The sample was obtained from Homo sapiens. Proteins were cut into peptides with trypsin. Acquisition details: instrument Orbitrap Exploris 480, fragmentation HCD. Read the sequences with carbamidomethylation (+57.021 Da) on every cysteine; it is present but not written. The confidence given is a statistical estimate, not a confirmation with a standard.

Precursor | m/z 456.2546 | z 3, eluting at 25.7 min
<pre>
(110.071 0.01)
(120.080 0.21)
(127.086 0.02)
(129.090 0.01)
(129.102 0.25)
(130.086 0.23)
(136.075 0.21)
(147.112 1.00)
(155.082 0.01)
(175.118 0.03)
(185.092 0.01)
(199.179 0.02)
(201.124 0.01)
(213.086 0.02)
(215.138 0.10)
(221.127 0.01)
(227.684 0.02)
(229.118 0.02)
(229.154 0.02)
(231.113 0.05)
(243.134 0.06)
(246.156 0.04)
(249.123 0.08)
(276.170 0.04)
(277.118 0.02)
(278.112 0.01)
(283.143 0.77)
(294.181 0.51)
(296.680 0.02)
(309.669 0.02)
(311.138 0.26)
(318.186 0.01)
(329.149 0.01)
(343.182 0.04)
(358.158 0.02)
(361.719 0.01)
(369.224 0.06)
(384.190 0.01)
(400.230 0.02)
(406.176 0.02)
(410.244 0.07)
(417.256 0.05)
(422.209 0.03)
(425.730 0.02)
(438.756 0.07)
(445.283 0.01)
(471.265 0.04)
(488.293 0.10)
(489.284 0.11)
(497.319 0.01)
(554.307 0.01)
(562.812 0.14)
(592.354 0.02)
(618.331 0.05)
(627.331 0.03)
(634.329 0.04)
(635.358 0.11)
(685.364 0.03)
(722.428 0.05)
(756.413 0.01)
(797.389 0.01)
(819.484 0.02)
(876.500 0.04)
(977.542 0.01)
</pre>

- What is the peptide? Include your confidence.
  LEFTGPPQKPPR (confident, 99%)

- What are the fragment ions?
  m/z 120.080: imm(F)
m/z 175.118: y1
m/z 215.138: a2
m/z 243.134: b2
m/z 361.719: y6++
m/z 369.224: y3
m/z 410.244: y7++
m/z 438.756: y8++
m/z 489.284: y9++
m/z 497.319: y4
m/z 554.307: y10-NH3++
m/z 562.812: y10++
m/z 618.331: y11-H2O++
m/z 627.331: y11++
m/z 722.428: y6
m/z 819.484: y7
m/z 876.500: y8
m/z 977.542: y9

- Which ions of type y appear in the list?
  y1, y3, y4, y6, y7, y8, y9, y10 and y11.

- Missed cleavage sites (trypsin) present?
  Missed sites: 0.